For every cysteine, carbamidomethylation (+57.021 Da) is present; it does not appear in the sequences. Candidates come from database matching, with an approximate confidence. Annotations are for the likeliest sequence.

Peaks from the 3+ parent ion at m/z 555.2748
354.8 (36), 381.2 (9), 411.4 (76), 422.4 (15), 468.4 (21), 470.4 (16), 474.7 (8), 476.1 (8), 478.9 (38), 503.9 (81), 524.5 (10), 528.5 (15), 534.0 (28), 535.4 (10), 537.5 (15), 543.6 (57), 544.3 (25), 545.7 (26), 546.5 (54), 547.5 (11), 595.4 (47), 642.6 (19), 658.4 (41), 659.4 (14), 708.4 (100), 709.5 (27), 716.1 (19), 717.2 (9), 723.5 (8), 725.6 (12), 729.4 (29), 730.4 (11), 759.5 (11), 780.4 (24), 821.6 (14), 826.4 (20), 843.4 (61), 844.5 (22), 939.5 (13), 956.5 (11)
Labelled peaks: y(3)+ +M[Oxidation]SK 381.2, y(4)+ +Y 544.3, y(5)+ +N 658.4, y(6)+ +A 729.4, y(7)+ +N 843.4, y(7)++ 422.4, y(8)+ +L 956.5, y(8)++ 478.9, y(9)++ +I 535.4, b(6)+ 595.4, b(7)+ +I 708.4, b(7)++ 354.8, b(8)+ +L 821.6, b(8)++ 411.4, b(9)++ +N 468.4, b(10)++ +A 503.9, b(12)++ +NY 642.6, b(13)++ +M[Oxidation] 716.1, b(14)++ +S 759.5, y(7)-NH3+ 826.4, y(8)-NH3+ 939.5, y(5)+ 13C 659.4, b(7)+ 13C 709.5, y(6)+ 13C 730.4, y(7)+ 13C 844.5
Sequence: HASEVAILNANYM[Oxidation]SK - 99%
Monoisotopic mass: 1662.8036 Da
Error: -0.6 ppm
Bonds covered: 9 of 14

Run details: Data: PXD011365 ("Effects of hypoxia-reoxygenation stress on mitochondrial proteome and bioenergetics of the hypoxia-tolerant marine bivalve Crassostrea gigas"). Origin (species): Magallana gigas. Sample conditions: material: gill mitochondria; extract: phosphoprotein-enriched mitochondrial proteins. Digestion of the proteins employed trypsin. Expect fragment mass errors of up to 0.5 m/z.